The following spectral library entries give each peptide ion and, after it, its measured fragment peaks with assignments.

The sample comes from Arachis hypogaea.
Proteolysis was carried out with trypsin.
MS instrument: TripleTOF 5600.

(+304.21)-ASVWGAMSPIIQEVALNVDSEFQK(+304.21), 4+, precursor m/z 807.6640
> mass=136.078;height=29
> mass=145.112;height=14
> mass=159.095;height=17 Imm-W
> mass=163.104;height=16
> mass=171.117;height=12
> mass=191.113;height=15
> mass=201.182;height=26
> mass=211.148;height=12
> mass=219.195;height=15
> mass=255.090;height=18
> mass=258.112;height=15
> mass=259.096;height=41
> mass=305.213;height=16 intact tag
> mass=330.169;height=14
> mass=344.170;height=12
> mass=371.184;height=16 internal-IQE
> mass=376.253;height=20 b1
> mass=379.165;height=13
> mass=383.169;height=18
> mass=390.173;height=16
> mass=403.228;height=14
> mass=442.241;height=12
> mass=451.300;height=14
> mass=451.323;height=100 y1
> mass=457.226;height=13
> mass=463.276;height=12 b2
> mass=488.216;height=15
> mass=534.364;height=14 a3
> mass=561.373;height=15
> mass=562.346;height=49 b3
> mass=564.304;height=11
> mass=564.399;height=11
> mass=579.369;height=25 y2
> mass=589.346;height=14
> mass=638.345;height=13
> mass=657.291;height=11
> mass=676.386;height=15
> mass=697.386;height=12
> mass=699.375;height=11
> mass=719.378;height=13 y10-NH3++
> mass=726.461;height=18 y3
> mass=727.437;height=13
> mass=735.444;height=11
> mass=748.423;height=14 b4
> mass=750.461;height=12
> mass=752.448;height=11
> mass=805.417;height=15 b5
> mass=805.477;height=14
> mass=833.462;height=11
> mass=837.481;height=13 y4-H2O
> mass=839.469;height=12
> mass=876.476;height=47 b6
> mass=876.514;height=26
> mass=934.532;height=14
> mass=939.530;height=12
> mass=942.547;height=11 y5
> mass=972.481;height=11
> mass=980.549;height=12
> mass=1007.515;height=11 b7
> mass=1057.550;height=31 y6
> mass=1077.594;height=17
> mass=1094.552;height=25 b8
> mass=1454.760;height=11 y10
> mass=1551.802;height=39
Estimated confidence: 99%

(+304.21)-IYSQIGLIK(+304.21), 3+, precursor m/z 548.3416
> mass=110.072;height=8
> mass=136.076;height=36 Imm-Y
> mass=139.086;height=7
> mass=141.094;height=8
> mass=143.103;height=12
> mass=143.115;height=5
> mass=145.101;height=9
> mass=147.110;height=9
> mass=149.118;height=4
> mass=163.111;height=6
> mass=187.089;height=3
> mass=201.184;height=31
> mass=203.182;height=10
> mass=205.193;height=6
> mass=215.120;height=5
> mass=216.098;height=4 internal-SQ
> mass=219.193;height=20
> mass=221.198;height=8
> mass=223.202;height=5
> mass=266.102;height=7
> mass=284.186;height=4
> mass=304.234;height=7
> mass=305.209;height=21
> mass=305.216;height=5 intact tag
> mass=323.221;height=3
> mass=379.157;height=4 internal-YSQ
> mass=381.153;height=4
> mass=381.166;height=10
> mass=383.164;height=15
> mass=390.298;height=10 a1
> mass=390.312;height=7
> mass=417.304;height=4
> mass=418.295;height=100 b1
> mass=451.316;height=70 y1
> mass=475.309;height=10
> mass=475.333;height=3
> mass=553.360;height=5 a2
> mass=553.381;height=3
> mass=564.386;height=17
> mass=564.408;height=18 y2
> mass=581.333;height=6
> mass=581.361;height=23 b2
> mass=640.382;height=4 a3
> mass=650.352;height=4
> mass=650.380;height=11 b3-H2O
> mass=650.403;height=4
> mass=668.376;height=7
> mass=668.397;height=9 b3
> mass=677.491;height=5 y3
> mass=685.416;height=10
> mass=687.410;height=5
> mass=734.498;height=16 y4
> mass=735.529;height=4
> mass=768.455;height=5 a4
> mass=778.435;height=8 b4-H2O
> mass=796.432;height=22
> mass=796.460;height=25 b4
> mass=909.540;height=4 b5
> mass=966.517;height=8
> mass=966.546;height=14 b6
> mass=966.575;height=10
> mass=1031.583;height=7
> mass=1079.615;height=4 b7
> mass=1144.675;height=4
Estimated confidence: 99%

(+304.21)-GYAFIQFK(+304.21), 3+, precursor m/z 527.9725
> mass=101.073;height=3 Imm-Q
> mass=103.056;height=8
> mass=110.071;height=5
> mass=129.103;height=6
> mass=130.086;height=7
> mass=131.118;height=4
> mass=136.076;height=15 Imm-Y
> mass=139.085;height=4
> mass=141.092;height=4
> mass=143.103;height=14
> mass=145.105;height=11
> mass=145.113;height=3
> mass=147.110;height=8
> mass=159.096;height=5
> mass=161.111;height=4
> mass=163.111;height=4
> mass=175.120;height=4
> mass=201.181;height=38
> mass=203.184;height=15
> mass=213.116;height=4
> mass=215.121;height=8
> mass=219.191;height=21
> mass=219.201;height=4
> mass=221.195;height=10
> mass=230.127;height=5
> mass=231.112;height=10
> mass=233.131;height=7
> mass=233.163;height=5
> mass=242.148;height=4 internal-IQ
> mass=252.109;height=4
> mass=255.145;height=5
> mass=305.207;height=8 intact tag
> mass=354.716;height=4
> mass=362.233;height=48 b1
> mass=376.238;height=6
> mass=397.161;height=4
> mass=418.291;height=4
> mass=451.315;height=50 y1
> mass=497.298;height=52 a2
> mass=524.291;height=5
> mass=525.293;height=72 b2
> mass=525.317;height=17
> mass=568.310;height=3
> mass=568.336;height=23 a3
> mass=595.344;height=5
> mass=596.309;height=33
> mass=596.334;height=100 b3
> mass=597.354;height=5
> mass=598.359;height=15
> mass=598.386;height=26 y2
> mass=709.408;height=9
> mass=709.435;height=12
> mass=715.379;height=10
> mass=715.406;height=19 a4
> mass=716.429;height=4
> mass=726.413;height=3
> mass=726.443;height=8 y3
> mass=742.390;height=4
> mass=743.375;height=29
> mass=743.400;height=53 b4
> mass=743.427;height=19
> mass=856.458;height=5
> mass=856.496;height=6
> mass=984.536;height=4 b6
Estimated confidence: 99%

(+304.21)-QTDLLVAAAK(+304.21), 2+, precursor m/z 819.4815
> mass=110.073;height=5
> mass=136.075;height=5
> mass=138.039;height=15
> mass=141.092;height=5
> mass=143.103;height=12
> mass=145.102;height=11
> mass=147.109;height=9
> mass=163.114;height=6
> mass=201.185;height=30
> mass=203.186;height=12
> mass=205.196;height=7
> mass=219.194;height=26
> mass=221.195;height=13
> mass=255.088;height=21
> mass=305.214;height=11 intact tag
> mass=362.229;height=14
> mass=433.266;height=15 b1
> mass=451.315;height=66 y1
> mass=471.310;height=6
> mass=499.289;height=21
> mass=522.364;height=7 y2
> mass=522.773;height=6
> mass=534.311;height=7 b2
> mass=564.397;height=10
> mass=564.416;height=9
> mass=593.383;height=6 y3
> mass=595.811;height=5
> mass=634.364;height=7
> mass=649.329;height=7
> mass=649.349;height=16 b3
> mass=663.359;height=9
> mass=664.428;height=11 y4
> mass=695.431;height=8
> mass=762.394;height=6
> mass=762.432;height=12 b4
> mass=763.486;height=7 y5
> mass=775.412;height=5
> mass=775.457;height=9
> mass=824.466;height=6
> mass=875.506;height=12 b5
> mass=875.528;height=11
> mass=890.467;height=12
> mass=953.513;height=8
> mass=962.488;height=5
> mass=974.547;height=11
> mass=974.599;height=6 b6
> mass=989.657;height=7 y7
> mass=1045.606;height=9 b7
> mass=1062.547;height=6
> mass=1116.656;height=6 b8
> mass=1133.581;height=5
> mass=1162.573;height=6
> mass=1187.671;height=9 b9
> mass=1190.613;height=6
> mass=1191.604;height=10
> mass=1205.741;height=8 y9
> mass=1333.731;height=8
> mass=1333.767;height=7
> mass=1333.792;height=11
> mass=1333.826;height=10
> mass=1419.841;height=6
> mass=1638.994;height=100
> mass=2436.165;height=8
> mass=2454.243;height=59
Estimated confidence: 99%

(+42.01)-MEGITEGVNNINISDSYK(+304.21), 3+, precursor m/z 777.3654
> mass=102.056;height=29 Imm-E
> mass=129.102;height=21
> mass=136.076;height=44 Imm-Y
> mass=141.093;height=26
> mass=143.101;height=21
> mass=145.099;height=34
> mass=146.063;height=44 a1
> mass=159.102;height=29
> mass=160.089;height=24
> mass=163.098;height=21
> mass=163.110;height=32
> mass=169.061;height=24
> mass=174.059;height=81 b1
> mass=175.117;height=21
> mass=187.073;height=40
> mass=191.106;height=46
> mass=201.183;height=60
> mass=203.185;height=29
> mass=219.195;height=57
> mass=228.133;height=32
> mass=229.096;height=27
> mass=254.150;height=21 internal-GIT-H2O
> mass=255.090;height=21
> mass=272.163;height=34 internal-GIT
> mass=280.142;height=21
> mass=288.120;height=38 internal-TEG
> mass=302.157;height=19
> mass=303.099;height=100 b2
> mass=303.119;height=24
> mass=305.210;height=41 intact tag
> mass=342.177;height=19 internal-NNI
> mass=360.116;height=71 b3
> mass=360.131;height=91
> mass=376.257;height=19
> mass=382.182;height=26
> mass=404.279;height=21
> mass=418.289;height=18
> mass=420.233;height=27
> mass=445.216;height=19 a4
> mass=451.298;height=40
> mass=451.319;height=70 y1
> mass=473.203;height=31 b4
> mass=479.189;height=19
> mass=498.272;height=35
> mass=548.370;height=28
> mass=556.259;height=28 b5-H2O
> mass=569.260;height=23
> mass=614.377;height=39 y2
> mass=650.349;height=29
> mass=701.394;height=42
> mass=701.421;height=27 y3
> mass=711.334;height=24
> mass=728.342;height=21
> mass=745.444;height=19
> mass=824.463;height=36
> mass=825.439;height=23
> mass=885.466;height=22 y5-H2O
> mass=903.419;height=22
> mass=903.455;height=65 y5
> mass=903.493;height=52
> mass=1016.544;height=23 y6
> mass=1113.559;height=23 y7-NH3
> mass=1130.565;height=37
> mass=1130.619;height=31 y7
Estimated confidence: 99%